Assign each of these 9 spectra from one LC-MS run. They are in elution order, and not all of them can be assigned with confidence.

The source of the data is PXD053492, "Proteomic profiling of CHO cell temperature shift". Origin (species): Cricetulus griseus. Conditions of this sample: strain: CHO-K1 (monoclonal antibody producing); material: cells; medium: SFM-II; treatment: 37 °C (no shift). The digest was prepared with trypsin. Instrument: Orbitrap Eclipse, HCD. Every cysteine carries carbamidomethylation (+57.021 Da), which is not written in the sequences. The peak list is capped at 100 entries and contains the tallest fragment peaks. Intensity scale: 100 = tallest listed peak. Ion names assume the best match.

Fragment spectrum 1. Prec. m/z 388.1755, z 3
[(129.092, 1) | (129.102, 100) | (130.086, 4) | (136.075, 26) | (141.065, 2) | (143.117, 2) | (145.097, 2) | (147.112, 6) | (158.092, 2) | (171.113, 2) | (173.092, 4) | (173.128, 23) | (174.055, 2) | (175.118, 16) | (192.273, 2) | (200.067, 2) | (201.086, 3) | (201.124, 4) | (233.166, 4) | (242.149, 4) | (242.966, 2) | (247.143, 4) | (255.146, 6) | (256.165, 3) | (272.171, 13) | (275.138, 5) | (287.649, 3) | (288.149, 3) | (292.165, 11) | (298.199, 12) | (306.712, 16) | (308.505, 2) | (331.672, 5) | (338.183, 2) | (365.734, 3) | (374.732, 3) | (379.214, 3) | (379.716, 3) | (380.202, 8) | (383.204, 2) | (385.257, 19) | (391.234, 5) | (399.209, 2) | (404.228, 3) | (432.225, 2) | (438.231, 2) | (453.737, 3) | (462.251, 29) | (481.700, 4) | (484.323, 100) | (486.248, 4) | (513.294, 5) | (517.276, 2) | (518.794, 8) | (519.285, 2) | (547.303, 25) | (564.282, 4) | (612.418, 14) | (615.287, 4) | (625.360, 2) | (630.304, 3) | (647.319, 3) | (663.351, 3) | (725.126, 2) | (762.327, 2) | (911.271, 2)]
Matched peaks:
  175.118 y1
  399.209 y3
  486.248 y4
  615.287 y5
  762.327 y6
  481.700 y8^2+
  201.124 b2
  158.092 y1-NH3
  173.128 a2
Likeliest peptide: SLAEM[+15.9949]ESSHR [0.90]
Molecular formula: C45H75N15O19S

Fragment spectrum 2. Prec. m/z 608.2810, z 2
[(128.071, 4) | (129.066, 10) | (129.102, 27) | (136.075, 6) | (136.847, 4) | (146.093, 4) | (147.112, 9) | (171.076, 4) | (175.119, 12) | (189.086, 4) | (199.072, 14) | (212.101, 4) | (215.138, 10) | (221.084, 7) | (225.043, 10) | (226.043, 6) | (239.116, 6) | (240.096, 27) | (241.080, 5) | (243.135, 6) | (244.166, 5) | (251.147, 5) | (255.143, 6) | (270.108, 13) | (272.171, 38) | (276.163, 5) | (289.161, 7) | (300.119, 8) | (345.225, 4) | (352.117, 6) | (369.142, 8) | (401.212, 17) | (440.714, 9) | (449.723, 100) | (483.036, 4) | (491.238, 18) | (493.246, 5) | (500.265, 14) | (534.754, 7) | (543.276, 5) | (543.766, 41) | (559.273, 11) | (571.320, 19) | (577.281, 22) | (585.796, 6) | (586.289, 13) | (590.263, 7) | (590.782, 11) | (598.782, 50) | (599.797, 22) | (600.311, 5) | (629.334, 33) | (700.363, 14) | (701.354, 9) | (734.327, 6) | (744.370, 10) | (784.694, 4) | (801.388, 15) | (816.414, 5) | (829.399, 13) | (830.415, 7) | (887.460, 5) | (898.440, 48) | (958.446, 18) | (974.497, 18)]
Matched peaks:
  175.119 y1
  289.161 y2
  629.334 y6
  744.370 y7
  801.388 y8
  898.440 y9
  449.723 y9^2+
  543.766 y11^2+
  440.714 y9-H2O^2+
  491.238 y10-H2O^2+
  534.754 y11-H2O^2+
  199.072 b2-H2O
  300.119 b3-H2O
  189.086 a2
  270.108 int. PGD
Likeliest peptide: ESTPGDGPSVNR [0.98]
Molecular formula: C48H78N16O21
Likely co-fragmented peptide: QQEEEAVEPR [z=2] - y2 272.171, y3 401.212, y5 571.320, y6 700.363, y8 958.446

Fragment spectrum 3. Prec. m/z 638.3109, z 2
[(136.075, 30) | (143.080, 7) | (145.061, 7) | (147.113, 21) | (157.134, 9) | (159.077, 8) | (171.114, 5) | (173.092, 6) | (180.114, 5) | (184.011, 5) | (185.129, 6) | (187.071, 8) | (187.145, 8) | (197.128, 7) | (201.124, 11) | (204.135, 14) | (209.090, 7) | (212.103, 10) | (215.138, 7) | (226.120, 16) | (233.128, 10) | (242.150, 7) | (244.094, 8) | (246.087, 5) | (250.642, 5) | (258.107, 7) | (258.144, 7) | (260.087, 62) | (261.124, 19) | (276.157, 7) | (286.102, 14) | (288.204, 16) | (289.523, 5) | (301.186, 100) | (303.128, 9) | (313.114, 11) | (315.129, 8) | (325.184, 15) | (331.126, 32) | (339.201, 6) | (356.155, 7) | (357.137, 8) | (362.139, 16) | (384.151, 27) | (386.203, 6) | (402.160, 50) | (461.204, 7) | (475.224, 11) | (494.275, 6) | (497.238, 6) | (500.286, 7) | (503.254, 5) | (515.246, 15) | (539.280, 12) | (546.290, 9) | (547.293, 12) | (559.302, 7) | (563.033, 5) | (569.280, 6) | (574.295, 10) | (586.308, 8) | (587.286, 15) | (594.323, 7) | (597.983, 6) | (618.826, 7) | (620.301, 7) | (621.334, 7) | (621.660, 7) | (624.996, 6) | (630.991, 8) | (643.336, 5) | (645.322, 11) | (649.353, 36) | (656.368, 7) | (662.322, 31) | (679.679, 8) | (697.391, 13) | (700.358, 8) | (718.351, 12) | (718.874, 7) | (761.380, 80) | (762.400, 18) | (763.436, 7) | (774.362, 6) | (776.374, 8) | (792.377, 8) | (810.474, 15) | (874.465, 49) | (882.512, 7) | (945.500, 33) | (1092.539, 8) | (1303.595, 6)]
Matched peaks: none
Likeliest peptide: no reliable match

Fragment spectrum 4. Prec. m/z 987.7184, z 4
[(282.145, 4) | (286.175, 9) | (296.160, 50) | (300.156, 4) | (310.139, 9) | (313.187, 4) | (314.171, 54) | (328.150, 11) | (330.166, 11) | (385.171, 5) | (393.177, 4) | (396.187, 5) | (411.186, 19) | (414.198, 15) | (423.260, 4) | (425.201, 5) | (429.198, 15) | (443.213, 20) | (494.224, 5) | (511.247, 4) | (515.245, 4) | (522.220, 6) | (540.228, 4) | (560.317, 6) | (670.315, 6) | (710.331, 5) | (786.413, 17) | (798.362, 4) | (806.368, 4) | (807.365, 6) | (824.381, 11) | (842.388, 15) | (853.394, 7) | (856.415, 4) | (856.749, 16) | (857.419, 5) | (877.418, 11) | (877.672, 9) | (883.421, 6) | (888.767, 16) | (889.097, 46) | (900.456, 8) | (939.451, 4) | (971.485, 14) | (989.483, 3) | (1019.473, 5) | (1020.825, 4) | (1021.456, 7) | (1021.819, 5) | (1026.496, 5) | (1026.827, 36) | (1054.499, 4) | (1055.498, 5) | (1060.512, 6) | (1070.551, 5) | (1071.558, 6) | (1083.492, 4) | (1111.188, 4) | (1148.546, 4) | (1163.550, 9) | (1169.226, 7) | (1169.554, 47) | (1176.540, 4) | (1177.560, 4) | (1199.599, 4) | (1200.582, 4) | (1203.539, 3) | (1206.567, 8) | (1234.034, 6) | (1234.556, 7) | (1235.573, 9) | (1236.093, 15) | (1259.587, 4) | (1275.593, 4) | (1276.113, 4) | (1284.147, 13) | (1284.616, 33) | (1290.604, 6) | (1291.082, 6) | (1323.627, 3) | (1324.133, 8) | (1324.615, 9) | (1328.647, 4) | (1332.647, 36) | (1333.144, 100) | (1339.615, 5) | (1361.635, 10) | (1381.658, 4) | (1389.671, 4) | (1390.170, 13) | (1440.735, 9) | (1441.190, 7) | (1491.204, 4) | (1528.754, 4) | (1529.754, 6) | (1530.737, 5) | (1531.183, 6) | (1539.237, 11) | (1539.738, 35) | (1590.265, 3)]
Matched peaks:
  423.260 y3
  560.317 y4
  786.413 y6
  900.456 y7
  971.485 y8
  1070.551 y9
  1199.599 y10
  1528.754 y13
  1235.573 y21^2+
  856.415 y22^3+
  1332.647 y23^2+
  888.767 y23^3+
  1389.671 y24^2+
  1539.237 y27^2+
  1026.496 y27^3+
  1169.226 y31^3+
  314.171 b3
  443.213 b4
  1284.616 b12
  1381.658 b13
  883.421 y7-NH3
  1275.593 y22-NH3^2+
  1323.627 y23-H2O^2+
  1324.133 y23-NH3^2+
  1530.737 y27-NH3^2+
  296.160 b3-H2O
  425.201 b4-H2O
  853.394 b8-H2O
  286.175 a3
  282.145 int. TTP-H2O
  300.156 int. TTP
  310.139 int. PET-H2O
  328.150 int. PET
  330.166 int. TVE
  414.198 int. PTTN
  429.198 int. PETT
  511.247 int. PTTNP
  889.097 y23^3+ isotope
  1071.558 y9 isotope
  1333.144 y23^2+ isotope
  1529.754 y13 isotope
  1539.738 y27^2+ isotope
Likeliest peptide: [+42.0106]-ATVEPETTPTTNPPPVEEEKTESNQEVANPEHYIK [0.90]
Molecular formula: C170H263N43O65

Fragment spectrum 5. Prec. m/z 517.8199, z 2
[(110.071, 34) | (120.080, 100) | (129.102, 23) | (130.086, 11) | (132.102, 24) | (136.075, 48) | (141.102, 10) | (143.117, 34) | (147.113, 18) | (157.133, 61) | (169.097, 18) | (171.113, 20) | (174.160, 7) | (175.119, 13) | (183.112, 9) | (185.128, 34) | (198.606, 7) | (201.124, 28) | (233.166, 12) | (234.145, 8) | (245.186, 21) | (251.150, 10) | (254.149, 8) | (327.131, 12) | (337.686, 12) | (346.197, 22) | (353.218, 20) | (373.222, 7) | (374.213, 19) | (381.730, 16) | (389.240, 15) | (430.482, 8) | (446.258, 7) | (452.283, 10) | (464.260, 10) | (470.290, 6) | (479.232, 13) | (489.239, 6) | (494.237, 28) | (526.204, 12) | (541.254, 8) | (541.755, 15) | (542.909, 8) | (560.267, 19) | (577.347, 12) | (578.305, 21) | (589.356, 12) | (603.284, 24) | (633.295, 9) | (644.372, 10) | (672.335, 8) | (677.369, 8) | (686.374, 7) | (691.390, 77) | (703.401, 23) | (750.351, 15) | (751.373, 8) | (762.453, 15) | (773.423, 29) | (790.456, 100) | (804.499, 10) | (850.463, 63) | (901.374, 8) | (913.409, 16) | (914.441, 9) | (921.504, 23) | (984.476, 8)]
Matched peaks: none
Likeliest peptide: no peptide assigned
Seems to contain ions of: LAFNSLLEK [z=2] - y1 147.113, b2 185.128, y3 389.240, y5 589.356, y6 703.401, y7 850.463, y8 921.504

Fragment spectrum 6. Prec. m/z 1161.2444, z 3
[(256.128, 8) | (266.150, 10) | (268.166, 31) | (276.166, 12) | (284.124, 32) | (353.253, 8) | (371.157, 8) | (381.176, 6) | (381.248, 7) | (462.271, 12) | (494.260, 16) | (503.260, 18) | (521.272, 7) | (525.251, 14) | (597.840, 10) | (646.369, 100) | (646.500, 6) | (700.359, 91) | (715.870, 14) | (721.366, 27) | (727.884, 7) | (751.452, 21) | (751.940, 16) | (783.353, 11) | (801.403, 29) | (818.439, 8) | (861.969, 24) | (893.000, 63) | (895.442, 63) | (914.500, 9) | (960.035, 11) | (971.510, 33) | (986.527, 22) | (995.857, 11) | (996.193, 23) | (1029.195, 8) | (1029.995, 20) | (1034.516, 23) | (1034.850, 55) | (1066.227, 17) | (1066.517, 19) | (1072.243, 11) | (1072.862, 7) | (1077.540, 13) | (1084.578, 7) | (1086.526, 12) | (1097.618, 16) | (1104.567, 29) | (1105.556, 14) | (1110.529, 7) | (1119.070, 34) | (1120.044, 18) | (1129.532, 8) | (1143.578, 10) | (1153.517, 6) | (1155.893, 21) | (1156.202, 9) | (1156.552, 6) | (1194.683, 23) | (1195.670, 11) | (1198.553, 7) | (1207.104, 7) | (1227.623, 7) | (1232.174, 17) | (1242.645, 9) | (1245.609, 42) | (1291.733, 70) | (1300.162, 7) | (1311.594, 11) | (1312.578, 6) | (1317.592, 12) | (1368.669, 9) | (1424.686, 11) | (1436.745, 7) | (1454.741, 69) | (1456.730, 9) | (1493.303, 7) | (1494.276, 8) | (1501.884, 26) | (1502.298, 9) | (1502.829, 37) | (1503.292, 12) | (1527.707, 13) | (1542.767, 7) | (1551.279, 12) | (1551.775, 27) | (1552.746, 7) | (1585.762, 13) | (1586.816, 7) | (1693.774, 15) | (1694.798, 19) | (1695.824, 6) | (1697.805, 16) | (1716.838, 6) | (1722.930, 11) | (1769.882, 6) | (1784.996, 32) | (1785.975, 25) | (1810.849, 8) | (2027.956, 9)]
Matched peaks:
  700.359 y6
  801.403 y7
  914.500 y8
  971.510 y9
  1242.645 y12
  1454.741 y14
  727.884 y14^2+
  1585.762 y15
  1716.838 y16
  1119.070 y22^2+
  525.251 b6
  721.366 b8
  818.439 b9
  1077.540 b12
  1245.609 b14
  2027.956 b22
  1436.745 y14-H2O
  1110.529 y22-NH3^2+
  1227.623 b14-H2O
  256.128 int. PTG
  266.150 int. PPA
  268.166 int. APV
  371.157 int. PDGT
  462.271 int. PPAPV
  521.272 int. PPGPAT
Likeliest peptide: GAMPPAPVPTGTPAPPGPATMMPDGTLGLTPPTTER [0.90]
Molecular formula: C152H245N39O48S3

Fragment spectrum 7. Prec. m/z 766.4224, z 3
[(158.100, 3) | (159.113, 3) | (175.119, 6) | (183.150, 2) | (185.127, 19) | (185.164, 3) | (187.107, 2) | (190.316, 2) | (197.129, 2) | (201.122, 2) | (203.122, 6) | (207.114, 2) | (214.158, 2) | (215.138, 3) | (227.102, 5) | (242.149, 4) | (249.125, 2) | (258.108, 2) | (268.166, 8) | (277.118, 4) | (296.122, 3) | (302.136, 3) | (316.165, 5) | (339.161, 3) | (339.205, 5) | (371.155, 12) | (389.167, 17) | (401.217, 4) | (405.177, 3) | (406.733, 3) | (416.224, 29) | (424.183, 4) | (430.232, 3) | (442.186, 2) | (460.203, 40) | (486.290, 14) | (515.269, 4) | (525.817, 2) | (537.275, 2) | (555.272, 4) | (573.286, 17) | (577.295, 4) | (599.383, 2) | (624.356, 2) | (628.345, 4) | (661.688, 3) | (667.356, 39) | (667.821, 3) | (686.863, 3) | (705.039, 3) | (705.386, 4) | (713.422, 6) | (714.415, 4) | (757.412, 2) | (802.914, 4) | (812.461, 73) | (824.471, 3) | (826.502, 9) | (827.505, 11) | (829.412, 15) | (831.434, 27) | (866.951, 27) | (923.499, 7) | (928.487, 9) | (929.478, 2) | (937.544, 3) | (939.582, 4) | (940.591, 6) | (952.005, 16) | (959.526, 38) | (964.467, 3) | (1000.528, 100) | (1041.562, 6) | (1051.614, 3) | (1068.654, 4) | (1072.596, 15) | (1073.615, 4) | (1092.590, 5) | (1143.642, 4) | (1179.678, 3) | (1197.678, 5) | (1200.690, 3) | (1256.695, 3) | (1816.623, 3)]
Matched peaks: none
Likeliest peptide: unknown

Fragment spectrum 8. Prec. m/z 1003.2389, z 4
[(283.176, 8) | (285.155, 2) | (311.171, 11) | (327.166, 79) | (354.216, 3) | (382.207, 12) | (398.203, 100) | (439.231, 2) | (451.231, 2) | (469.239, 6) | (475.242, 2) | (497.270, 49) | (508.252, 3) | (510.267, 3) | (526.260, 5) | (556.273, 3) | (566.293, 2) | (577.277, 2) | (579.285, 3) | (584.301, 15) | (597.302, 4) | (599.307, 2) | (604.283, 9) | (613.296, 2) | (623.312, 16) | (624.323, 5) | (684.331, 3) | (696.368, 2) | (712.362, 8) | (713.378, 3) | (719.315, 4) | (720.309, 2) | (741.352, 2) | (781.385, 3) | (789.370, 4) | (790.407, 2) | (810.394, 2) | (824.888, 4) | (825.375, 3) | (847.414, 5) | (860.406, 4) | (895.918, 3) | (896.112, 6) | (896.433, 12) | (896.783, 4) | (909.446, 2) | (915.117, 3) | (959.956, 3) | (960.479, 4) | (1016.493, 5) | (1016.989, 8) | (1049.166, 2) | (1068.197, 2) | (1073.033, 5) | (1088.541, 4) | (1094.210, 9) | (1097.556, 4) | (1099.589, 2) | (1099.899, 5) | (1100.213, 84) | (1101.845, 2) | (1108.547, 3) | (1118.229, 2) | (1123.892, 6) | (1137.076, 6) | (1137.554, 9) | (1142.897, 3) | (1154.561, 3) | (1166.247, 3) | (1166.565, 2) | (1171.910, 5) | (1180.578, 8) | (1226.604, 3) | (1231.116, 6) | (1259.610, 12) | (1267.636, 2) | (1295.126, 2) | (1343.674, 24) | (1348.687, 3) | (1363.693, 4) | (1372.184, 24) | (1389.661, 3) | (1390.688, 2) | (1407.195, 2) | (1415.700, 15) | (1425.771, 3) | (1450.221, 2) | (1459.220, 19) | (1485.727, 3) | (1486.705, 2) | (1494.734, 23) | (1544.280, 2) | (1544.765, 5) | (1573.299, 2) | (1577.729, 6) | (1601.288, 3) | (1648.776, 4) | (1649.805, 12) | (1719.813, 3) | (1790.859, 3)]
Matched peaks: none
Likeliest peptide: no peptide assigned

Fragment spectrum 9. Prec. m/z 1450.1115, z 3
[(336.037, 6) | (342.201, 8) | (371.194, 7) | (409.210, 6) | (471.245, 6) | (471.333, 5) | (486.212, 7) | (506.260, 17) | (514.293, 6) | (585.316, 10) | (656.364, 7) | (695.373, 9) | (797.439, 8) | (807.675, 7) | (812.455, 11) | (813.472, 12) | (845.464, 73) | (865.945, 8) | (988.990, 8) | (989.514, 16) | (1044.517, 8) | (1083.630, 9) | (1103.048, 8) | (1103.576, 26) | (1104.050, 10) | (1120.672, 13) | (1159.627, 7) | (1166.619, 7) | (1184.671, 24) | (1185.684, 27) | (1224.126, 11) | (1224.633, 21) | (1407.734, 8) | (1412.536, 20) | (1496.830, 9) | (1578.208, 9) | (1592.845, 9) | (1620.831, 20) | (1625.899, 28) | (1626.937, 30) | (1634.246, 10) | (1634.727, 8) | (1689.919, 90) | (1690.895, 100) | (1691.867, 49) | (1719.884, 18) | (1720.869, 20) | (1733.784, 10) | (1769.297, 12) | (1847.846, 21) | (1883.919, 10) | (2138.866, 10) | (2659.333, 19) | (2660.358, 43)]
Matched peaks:
  1184.671 y11
  1592.845 y15
  1689.919 y16
  845.464 y16^2+
  1407.734 b12
  1620.831 b14
  1719.884 b15
  988.990 b17^2+
  1103.048 b19^2+
  1159.627 b20^2+
  1224.126 b21^2+
  1120.672 y11-CH4SO
  695.373 b12-H2O^2+
  342.201 int. LDL
  371.194 int. QEL
  409.210 int. PPVD
  471.245 int. ELDL
  506.260 int. PPPVD
  1185.684 y11 isotope
  1224.633 b21^2+ isotope
Likeliest peptide: VFLSPDLEHQLQNVVQELDLEIVPPPVDPSM[+15.9949]PVILNIGK [0.90]
Molecular formula: C198H319N47O60S